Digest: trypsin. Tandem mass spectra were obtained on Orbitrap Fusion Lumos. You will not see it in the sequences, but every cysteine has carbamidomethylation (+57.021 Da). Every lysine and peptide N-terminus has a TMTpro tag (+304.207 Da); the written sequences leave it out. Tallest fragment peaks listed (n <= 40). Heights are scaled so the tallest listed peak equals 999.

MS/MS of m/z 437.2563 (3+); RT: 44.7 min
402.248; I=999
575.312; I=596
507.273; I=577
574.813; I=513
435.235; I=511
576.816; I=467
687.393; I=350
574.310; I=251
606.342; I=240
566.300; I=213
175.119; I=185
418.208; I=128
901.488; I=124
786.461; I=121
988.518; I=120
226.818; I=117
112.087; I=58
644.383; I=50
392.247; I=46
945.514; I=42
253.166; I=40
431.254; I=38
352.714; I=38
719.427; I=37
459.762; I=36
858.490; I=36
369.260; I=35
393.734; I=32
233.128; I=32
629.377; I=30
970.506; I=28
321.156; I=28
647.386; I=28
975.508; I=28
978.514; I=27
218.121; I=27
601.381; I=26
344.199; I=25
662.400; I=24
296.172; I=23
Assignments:
| m/z | ion |
|---|---|
| 175.119 | y1 |
| 435.235 | y3 |
| 218.121 | y3²⁺ |
| 296.172 | y4²⁺ |
| 352.714 | y5²⁺ |
| 402.248 | y6²⁺ |
| 459.762 | y7²⁺ |
| 392.247 | b1 |
| 507.273 | b2 |
| 606.342 | b3 |
| 719.427 | b4 |
| 321.156 | y2-NH3 |
| 418.208 | y3-NH3 |
| 574.310 | y4-NH3 |
| 687.393 | y5-NH3 |
| 344.199 | y5-NH3²⁺ |
| 786.461 | y6-NH3 |
| 393.734 | y6-NH3²⁺ |
| 901.488 | y7-NH3 |
| 431.254 | precursor-H2O³⁺ |
| 369.260 | internal-VLR |
| 112.087 | R-NH3 immonium |
Putative peptide: SDVLRPYR (very strong, 99%)
Mods: only the fixed ones | Chemical formula: C52[13C]7H97N15[15N]2O16 | Error: -0.3 ppm | Explained intensity: 62% | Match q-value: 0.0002 | Precursor neutral mass: 1308.747 Da | Stretches of unproven order: P6-Y7